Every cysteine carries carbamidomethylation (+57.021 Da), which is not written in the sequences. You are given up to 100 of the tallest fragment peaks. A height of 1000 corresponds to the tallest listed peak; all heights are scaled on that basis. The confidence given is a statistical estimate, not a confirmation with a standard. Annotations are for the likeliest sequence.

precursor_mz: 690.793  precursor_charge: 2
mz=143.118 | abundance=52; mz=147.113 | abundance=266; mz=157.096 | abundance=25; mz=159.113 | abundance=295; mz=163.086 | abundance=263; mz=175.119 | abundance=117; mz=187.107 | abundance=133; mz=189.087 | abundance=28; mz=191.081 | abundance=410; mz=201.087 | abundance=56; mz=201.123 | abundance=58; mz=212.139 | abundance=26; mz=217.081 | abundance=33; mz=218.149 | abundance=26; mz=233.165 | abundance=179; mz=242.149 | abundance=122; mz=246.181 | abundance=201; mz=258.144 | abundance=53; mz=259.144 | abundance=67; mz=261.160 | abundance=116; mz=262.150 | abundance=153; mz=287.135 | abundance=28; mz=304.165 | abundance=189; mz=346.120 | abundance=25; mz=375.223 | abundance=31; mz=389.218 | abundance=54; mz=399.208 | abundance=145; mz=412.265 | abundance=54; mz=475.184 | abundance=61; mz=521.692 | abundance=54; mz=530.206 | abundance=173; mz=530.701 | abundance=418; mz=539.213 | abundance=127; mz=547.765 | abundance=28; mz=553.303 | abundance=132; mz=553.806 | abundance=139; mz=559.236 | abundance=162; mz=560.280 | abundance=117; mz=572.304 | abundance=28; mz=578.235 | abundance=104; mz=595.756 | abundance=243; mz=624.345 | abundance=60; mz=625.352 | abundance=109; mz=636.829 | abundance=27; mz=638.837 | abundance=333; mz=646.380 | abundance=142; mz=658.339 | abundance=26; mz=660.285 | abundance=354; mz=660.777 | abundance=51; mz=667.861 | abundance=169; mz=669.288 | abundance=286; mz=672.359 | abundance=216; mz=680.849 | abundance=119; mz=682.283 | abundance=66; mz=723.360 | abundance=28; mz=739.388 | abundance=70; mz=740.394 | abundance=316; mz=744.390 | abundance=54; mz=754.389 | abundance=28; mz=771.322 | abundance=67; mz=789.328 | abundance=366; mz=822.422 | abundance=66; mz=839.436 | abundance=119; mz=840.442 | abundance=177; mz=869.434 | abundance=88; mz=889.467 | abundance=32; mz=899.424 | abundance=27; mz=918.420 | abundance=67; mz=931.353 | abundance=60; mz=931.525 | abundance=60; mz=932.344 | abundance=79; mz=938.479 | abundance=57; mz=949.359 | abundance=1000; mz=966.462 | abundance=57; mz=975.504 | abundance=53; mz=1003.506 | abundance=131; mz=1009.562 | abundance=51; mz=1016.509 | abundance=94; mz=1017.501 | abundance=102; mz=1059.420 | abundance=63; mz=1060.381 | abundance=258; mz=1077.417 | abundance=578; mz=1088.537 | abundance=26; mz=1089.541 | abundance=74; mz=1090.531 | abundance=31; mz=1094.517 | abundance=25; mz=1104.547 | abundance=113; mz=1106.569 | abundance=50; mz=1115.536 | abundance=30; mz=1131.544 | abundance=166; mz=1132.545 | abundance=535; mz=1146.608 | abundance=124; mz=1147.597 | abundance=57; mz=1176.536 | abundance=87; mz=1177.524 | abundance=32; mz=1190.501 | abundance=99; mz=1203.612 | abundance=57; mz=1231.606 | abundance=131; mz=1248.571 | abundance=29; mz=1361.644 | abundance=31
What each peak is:
949.359,y7
1077.417,y8
530.701,y8-NH3++
191.081,b1
789.328,y6
660.285,y5
163.086,a1
1060.381,y8-NH3
595.756,y9++
304.165,b2
530.206,y8-H2O++
559.236,y4
262.150,y2
399.208,y3
539.213,y8++
242.149,int. LQ
175.119,y1
1190.501,y9
771.322,y6-H2O
682.283,parent-NH3++
475.184,y7++
931.353,y7-H2O
Ranked matches:
1. [Carbamyl]-FLQCETCHSR, probability 0.99
Molecular formula: C55H85N19O19S2 | Monoisotopic mass: 1379.5711 Da | Backbone bonds with an ion: 9 of 9 | Source protein: Eukaryotic translation initiation factor 2 subunit 2 (EIF2S2, P20042) | Position in protein: 299-308 | Species: Homo sapiens | Observed mass: 1379.571 Da | Residues whose order the peaks leave open: none

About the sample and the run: The sample was prepared from Homo sapiens. The peptide ions were fragmented by HCD.